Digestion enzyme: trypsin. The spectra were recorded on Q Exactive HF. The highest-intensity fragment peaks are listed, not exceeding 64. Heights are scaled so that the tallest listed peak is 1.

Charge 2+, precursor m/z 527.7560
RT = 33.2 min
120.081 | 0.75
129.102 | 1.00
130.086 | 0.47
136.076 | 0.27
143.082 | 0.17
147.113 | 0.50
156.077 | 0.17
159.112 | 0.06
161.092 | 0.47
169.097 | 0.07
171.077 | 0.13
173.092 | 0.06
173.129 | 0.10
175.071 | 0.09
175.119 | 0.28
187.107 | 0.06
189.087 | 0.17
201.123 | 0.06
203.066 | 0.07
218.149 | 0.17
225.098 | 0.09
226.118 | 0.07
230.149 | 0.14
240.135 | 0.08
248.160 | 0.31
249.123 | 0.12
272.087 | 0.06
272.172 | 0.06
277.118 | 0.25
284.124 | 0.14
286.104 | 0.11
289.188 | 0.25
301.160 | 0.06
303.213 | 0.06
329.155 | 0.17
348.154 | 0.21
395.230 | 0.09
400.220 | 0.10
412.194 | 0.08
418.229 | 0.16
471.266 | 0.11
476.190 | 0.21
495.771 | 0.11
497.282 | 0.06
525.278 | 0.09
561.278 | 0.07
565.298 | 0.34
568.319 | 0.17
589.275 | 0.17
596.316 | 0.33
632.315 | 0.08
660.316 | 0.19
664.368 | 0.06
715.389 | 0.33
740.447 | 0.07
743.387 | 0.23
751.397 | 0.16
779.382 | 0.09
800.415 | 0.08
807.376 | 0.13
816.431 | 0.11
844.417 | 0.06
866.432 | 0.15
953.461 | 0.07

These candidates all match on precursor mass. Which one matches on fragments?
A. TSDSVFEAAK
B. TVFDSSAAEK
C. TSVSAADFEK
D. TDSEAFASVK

Choice A (TSDSVFEAAK). Match counts for b and y ions: 10 for A, 4 for B, 4 for C and 3 for D.

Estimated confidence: very high, 99%
Explained peaks:
  147.113 y1
  218.149 y2
  289.188 y3
  418.229 y4
  565.298 y5
  664.368 y6
  751.397 y7
  866.432 y8
  953.461 y9
  189.087 b2
  129.102 y1-H2O
  130.086 y1-NH3
  201.123 y2-NH3
  400.220 y4-H2O
  171.077 b2-H2O
  286.104 b3-H2O
  161.092 a2
  348.154 internal FEA
  120.081 F immonium
Probably co-isolated: RGDM(ox)IAFTK [z=2] - y2 248.160, b3 329.155, y3 395.230, b4 476.190, b5 589.275, b6 660.316